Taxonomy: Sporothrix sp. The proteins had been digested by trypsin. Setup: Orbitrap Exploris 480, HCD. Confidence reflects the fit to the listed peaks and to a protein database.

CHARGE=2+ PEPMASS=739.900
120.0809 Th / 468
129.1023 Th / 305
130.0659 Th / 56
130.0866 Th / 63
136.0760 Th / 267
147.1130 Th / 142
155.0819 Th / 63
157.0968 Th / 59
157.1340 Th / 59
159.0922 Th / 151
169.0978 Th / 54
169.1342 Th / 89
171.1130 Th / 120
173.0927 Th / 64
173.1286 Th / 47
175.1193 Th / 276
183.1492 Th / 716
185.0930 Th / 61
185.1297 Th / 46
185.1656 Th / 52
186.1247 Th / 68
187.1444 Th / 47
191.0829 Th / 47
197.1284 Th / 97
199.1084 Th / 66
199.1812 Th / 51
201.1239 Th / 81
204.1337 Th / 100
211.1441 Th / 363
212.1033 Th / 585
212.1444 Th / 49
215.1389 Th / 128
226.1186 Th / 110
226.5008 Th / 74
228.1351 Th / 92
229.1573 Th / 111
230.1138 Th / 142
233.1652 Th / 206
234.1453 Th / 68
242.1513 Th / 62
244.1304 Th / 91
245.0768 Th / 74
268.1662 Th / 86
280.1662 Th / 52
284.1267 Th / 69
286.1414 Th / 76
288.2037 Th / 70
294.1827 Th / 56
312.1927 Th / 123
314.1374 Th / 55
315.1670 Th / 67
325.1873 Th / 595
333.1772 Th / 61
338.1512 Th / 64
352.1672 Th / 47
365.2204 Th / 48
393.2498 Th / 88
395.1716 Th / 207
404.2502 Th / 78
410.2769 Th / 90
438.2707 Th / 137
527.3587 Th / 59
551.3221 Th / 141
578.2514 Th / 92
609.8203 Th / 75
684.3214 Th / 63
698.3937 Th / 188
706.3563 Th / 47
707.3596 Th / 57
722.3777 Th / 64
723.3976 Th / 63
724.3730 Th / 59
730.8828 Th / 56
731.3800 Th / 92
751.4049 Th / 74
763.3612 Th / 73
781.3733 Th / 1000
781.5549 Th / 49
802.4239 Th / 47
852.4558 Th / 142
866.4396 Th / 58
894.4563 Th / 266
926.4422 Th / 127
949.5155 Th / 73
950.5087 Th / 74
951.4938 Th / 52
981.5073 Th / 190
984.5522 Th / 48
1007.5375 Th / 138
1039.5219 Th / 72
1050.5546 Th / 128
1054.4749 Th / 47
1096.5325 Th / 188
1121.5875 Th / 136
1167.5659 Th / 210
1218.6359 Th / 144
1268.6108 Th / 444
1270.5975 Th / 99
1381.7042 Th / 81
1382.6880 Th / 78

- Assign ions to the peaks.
  - 147.11: y1 +K
- 204.13: y2 +G
- 333.18: y3 +E
- 684.32: y6 +STY
- 781.37: y7 +P
- 894.46: y8 +L
- 1007.54: y9 +L
- 1121.59: y10 +N
- 1218.64: y11 +P
- 609.82: y11^2
- 129.10: y1-H2O
- 130.09: y1-NH3
- 186.12: y2-H2O
- 315.17: y3-H2O
- 763.36: y7-H2O
- 233.17: a2
- 731.38: prec-NH3^2
- 286.14: int PST
- 325.19: int PNL
- 438.27: int PNLL
- 120.08: F immonium
- 136.08: Y immonium

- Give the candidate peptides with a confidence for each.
  LFPNLLPSTYEGK 99%

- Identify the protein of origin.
  LETM1 domain-containing protein ylh47 (YLH47, A0ABP0AKK2, Sporothrix eucalyptigena), residues 252 to 264; it is shared, with other genes numbering 1.

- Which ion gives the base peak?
  Ion y7 is the peak at m/z 781.3733: the last 7 residues (PSTYEGK), charge 1+.